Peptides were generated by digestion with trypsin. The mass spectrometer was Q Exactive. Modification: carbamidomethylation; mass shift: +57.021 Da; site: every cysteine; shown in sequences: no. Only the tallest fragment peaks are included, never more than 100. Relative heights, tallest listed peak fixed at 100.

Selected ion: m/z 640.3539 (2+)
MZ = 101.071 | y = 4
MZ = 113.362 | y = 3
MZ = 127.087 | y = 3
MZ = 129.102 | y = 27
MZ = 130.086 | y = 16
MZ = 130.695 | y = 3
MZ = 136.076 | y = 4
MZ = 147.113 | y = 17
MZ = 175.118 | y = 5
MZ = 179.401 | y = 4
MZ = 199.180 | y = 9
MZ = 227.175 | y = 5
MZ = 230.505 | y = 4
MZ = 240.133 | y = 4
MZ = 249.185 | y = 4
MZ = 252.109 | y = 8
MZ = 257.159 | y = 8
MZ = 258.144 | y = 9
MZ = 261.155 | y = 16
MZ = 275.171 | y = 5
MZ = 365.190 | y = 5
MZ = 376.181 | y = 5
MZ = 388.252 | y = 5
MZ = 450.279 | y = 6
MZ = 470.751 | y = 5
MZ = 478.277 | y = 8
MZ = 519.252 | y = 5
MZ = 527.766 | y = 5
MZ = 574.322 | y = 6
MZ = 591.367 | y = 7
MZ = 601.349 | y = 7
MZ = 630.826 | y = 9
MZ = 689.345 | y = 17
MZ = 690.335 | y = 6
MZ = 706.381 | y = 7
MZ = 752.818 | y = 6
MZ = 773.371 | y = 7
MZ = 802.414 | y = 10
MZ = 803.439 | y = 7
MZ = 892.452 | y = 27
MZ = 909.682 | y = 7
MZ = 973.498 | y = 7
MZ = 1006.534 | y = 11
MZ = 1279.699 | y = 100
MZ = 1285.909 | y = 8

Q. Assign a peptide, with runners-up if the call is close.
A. LLNHLN[Deamidated]GEIQK
Probability correct: 0.99

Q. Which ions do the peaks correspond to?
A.
y1: 147.113
y2: 275.171
y3: 388.252
y5: 574.322
y6: 689.345
b2: 227.175
b4: 478.277
b5: 591.367
b6: 706.381
b8: 892.452
y1-H2O: 129.102
y1-NH3: 130.086
y2-H2O: 257.159
y2-NH3: 258.144
a2: 199.180
a4: 450.279
precursor: 1279.699
int(LNH): 365.190
imm. Q: 101.071

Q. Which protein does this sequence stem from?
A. Dynein-1, subspecies f (Dhc98D, Q9VAV5), residues 3884 to 3894; the same sequence is also encoded elsewhere (other genes: 1).

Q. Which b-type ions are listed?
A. b2, b4, b5, b6 and b8.

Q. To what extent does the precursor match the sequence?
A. Theoretical m/z 640.3539; mass error 0.0 ppm.

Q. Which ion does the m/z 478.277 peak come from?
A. m/z 478.277 = b4; the first 4 residues (LLNH), charge 1+.